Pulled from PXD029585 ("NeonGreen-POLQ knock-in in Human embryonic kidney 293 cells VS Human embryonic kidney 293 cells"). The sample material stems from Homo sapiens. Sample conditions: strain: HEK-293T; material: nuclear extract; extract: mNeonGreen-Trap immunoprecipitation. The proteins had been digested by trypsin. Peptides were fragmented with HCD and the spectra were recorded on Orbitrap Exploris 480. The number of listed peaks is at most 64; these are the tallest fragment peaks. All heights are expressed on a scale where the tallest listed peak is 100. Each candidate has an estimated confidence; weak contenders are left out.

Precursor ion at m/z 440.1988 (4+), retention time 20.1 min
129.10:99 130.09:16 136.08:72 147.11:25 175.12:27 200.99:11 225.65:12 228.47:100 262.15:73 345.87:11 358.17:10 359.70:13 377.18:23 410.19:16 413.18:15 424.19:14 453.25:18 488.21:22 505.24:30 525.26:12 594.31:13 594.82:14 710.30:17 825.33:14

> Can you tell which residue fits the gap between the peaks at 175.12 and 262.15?
The step is 87.03; serine (S) has residue mass 87.03 and matches it.

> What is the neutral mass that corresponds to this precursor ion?
1756.766 Da, which is the difference m/z − 1.00728 multiplied by 4.

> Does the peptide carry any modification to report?
Modifications to report: none.

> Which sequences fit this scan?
{"DHRDWDHYKQDSR": "99%"}

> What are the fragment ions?
175.12 y1
262.15 y2
377.18 y3
505.24 y4
710.30 b5
825.33 b6
488.21 y4-NH3
136.08 imm. Y

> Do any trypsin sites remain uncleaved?
2 missed, following R3 and K9.

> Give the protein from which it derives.
Chromodomain-helicase-DNA-binding protein 1 (CHD1, O14646), residues 1584 to 1596.

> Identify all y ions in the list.
y1, y2, y3 and y4.

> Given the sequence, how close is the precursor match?
From the calculated m/z, 440.1989, an error of -0.3 ppm follows.